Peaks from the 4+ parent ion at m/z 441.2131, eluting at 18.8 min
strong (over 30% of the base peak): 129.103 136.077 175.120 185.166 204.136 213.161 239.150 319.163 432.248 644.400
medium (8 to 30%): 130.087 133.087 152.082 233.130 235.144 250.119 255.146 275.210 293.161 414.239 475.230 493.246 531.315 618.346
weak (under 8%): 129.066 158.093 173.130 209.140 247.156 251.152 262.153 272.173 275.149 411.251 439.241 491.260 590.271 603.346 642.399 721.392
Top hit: none found
Neutral mass: 1760.823 Da

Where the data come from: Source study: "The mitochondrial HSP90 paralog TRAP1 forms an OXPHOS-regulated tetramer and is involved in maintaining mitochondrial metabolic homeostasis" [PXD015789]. Source species: Homo sapiens. Experimental condition: strain: HEK293T; material: mitochondrial lysate pull-down; treatment: bait: TRAP1 wild type. The digesting enzyme was trypsin. Acquired on Q Exactive with HCD.